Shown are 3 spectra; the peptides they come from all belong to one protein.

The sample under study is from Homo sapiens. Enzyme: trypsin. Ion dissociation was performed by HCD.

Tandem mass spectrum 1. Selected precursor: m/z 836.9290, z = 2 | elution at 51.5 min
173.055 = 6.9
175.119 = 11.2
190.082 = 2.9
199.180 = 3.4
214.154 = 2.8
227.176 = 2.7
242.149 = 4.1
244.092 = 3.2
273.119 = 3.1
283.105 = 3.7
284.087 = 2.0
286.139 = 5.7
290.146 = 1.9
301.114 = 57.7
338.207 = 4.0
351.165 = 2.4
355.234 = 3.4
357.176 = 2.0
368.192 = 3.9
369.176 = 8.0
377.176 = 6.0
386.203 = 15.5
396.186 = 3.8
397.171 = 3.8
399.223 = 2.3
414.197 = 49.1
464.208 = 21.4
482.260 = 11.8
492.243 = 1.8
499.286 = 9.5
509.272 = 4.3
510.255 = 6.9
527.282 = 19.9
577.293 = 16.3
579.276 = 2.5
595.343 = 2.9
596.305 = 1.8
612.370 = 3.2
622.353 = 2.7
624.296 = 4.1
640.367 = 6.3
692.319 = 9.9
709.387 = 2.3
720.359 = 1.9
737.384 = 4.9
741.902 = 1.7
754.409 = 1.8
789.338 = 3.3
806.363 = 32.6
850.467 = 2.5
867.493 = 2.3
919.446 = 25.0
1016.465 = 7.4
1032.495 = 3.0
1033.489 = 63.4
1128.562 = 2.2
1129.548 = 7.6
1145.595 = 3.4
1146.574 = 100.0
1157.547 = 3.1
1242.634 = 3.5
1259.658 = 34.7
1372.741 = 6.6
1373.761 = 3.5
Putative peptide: GDQLILNLNN[Deamidated]ISSDR
Posterior probability: 99%
Ion assignments: y(1) (175.12); y(2) (290.15); y(3) (377.18); y(4) (464.21); y(5) (577.29); y(6) (692.32); y(7) (806.36); y(8) (919.45); y(9) (1033.49); y(10) (1146.57); y(11) (1259.66); y(12) (1372.74); b(2) (173.06); b(3) (301.11); b(4) (414.20); b(5) (527.28); b(6) (640.37); b(7) (754.41); b(8) (867.49); y(7)-NH3 (789.34); y(9)-NH3 (1016.47); y(10)-H2O (1128.56); y(10)-NH3 (1129.55); y(11)-NH3 (1242.63); y(13)-H2O(2+) (741.90); b(3)-H2O (283.11); b(3)-NH3 (284.09); b(4)-H2O (396.19); b(4)-NH3 (397.17); b(5)-H2O (509.27); b(5)-NH3 (510.26); b(6)-H2O (622.35); b(7)-NH3 (737.38); b(8)-NH3 (850.47); a(3) (273.12); a(4) (386.20); a(5) (499.29); a(6) (612.37); int. LI-CO (199.18); int. QL-CO (214.15); int. LI (227.18); int. QL (242.15); int. DQ (244.09); int. QLI (355.23); int. DQL (357.18)

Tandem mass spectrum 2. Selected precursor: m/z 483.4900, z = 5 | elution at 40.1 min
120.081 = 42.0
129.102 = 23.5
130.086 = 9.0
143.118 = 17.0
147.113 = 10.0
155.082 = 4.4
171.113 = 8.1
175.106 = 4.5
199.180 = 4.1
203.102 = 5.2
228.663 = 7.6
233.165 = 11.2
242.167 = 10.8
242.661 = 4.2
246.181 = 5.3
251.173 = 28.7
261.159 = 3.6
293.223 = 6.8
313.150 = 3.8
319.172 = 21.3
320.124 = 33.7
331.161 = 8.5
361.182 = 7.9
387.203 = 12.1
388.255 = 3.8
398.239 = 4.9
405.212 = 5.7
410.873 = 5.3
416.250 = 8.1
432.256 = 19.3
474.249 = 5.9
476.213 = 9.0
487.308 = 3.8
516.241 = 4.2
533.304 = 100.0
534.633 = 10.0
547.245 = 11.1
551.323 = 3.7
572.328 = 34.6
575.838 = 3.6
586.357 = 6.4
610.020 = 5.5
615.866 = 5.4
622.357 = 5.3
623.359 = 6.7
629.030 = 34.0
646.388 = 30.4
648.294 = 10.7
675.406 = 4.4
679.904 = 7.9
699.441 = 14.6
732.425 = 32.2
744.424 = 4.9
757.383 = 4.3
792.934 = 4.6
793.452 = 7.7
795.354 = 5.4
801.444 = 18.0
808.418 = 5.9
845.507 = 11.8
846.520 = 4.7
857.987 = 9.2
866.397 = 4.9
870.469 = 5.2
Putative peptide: LKSSIGLINEKAADKLGSTQIVK
Posterior probability: 90%
Ion assignments: y(1) (147.11); y(2) (246.18); y(6) (675.41); y(7) (732.43); y(8) (845.51); y(9)(2+) (487.31); y(13)(2+) (679.90); y(14)(2+) (744.42); y(15)(2+) (801.44); y(15)(3+) (534.63); y(16)(2+) (857.99); y(16)(3+) (572.33); y(17)(3+) (610.02); y(18)(3+) (629.03); b(4) (416.25); b(6) (586.36); b(7) (699.44); y(1)-H2O (129.10); y(1)-NH3 (130.09); y(15)-NH3(2+) (792.93); b(4)-H2O (398.24); a(4) (388.26)

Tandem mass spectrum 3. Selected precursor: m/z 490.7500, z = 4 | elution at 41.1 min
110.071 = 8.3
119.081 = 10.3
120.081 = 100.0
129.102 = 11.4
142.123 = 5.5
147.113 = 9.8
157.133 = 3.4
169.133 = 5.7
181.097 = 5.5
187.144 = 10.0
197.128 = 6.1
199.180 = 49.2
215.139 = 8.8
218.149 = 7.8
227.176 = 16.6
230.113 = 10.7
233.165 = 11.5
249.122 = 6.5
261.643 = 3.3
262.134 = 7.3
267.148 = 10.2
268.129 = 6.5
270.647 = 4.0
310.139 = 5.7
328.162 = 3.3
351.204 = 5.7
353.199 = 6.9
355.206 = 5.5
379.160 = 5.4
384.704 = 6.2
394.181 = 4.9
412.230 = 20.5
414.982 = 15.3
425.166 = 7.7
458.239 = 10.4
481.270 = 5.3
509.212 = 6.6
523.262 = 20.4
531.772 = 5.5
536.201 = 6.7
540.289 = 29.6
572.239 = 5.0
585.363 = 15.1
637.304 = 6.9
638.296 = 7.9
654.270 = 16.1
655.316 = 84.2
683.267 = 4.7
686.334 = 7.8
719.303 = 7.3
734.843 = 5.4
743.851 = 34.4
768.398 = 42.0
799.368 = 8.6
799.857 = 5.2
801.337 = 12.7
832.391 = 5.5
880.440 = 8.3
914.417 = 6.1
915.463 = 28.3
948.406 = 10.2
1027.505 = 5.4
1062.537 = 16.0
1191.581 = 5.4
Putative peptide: ILTQDTPEFFIDQGHAK
Posterior probability: 99%
Ion assignments: y(1) (147.11); y(2) (218.15); y(3) (355.21); y(4) (412.23); y(5) (540.29); y(5)(2+) (270.65); y(6) (655.32); y(6)(2+) (328.16); y(7) (768.40); y(7)(2+) (384.70); y(8) (915.46); y(8)(2+) (458.24); y(9) (1062.54); y(9)(2+) (531.77); y(10) (1191.58); b(2) (227.18); y(1)-H2O (129.10); y(5)-NH3 (523.26); y(5)-NH3(2+) (262.13); y(6)-H2O (637.30); y(6)-NH3 (638.30); y(12)-H2O(2+) (686.33); y(13)-H2O(2+) (743.85); b(8)-H2O (880.44); b(9)-H2O (1027.51); a(2) (199.18); int. LT-CO (187.14); int. LT-H2O (197.13); int. LT (215.14); int. TQ (230.11); int. QGHA (394.18); imm H (110.07); imm F (120.08)

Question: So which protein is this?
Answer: BPI fold-containing family B member 1 (BPIFB1, Q8TDL5).

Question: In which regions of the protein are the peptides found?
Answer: LKSSIGLINEKAADKLGSTQIVK (317-339), ILTQDTPEFFIDQGHAK (340-356), GDQLILNLNNISSDR (392-406).

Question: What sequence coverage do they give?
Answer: Covered residues: 55/484 (11%).